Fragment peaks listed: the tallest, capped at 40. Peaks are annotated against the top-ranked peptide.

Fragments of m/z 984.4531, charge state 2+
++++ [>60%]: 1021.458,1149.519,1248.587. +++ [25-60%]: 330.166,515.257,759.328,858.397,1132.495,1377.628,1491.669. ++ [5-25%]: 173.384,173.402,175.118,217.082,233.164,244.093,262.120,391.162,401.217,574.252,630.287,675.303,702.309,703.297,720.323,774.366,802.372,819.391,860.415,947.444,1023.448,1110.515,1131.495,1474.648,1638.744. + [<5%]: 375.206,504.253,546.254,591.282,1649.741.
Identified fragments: y9 at 1149.52, y8 at 1021.46, y10 at 1248.59, y12 at 1491.67, y6 at 759.33, y7 at 858.40, y4 at 515.26, b3 at 330.17, y11 at 1377.63, y9-NH3 at 1132.50, b6 at 720.32, y3 at 401.22, y5 at 630.29, b6-NH3 at 703.30, b5-NH3 at 574.25, b2 at 217.08, y13 at 1638.74, b7 at 819.39, int(FNE) at 391.16, b7-NH3 at 802.37, y1 at 175.12, int(NE) at 244.09, y12-NH3 at 1474.65, b9 at 1110.52, b8 at 947.44, b6-H2O at 702.31, int(FN) at 262.12, b5 at 591.28, int(LFN) at 375.21
Candidate: TDLFNEVQYVEDNPER [near certain, 99%]
Modified residues: none | Elemental formula: C85H126N22O32 | Share of listed intensity explained: 90% | Cleavages seen: 13 of 15 | Protein's organism: Ferrimicrobium acidiphilum

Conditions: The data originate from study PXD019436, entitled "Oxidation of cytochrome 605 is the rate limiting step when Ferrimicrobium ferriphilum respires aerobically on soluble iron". This sample is of Ferrimicrobium acidiphilum DSM 19497 origin. Conditions of this sample: run type: fraction series; strain: DSM 19497; material: cells; fraction: basic reverse phase fraction 05. Proteolysis was carried out with trypsin. Instrument used: Orbitrap Fusion. Fragmentation used: HCD.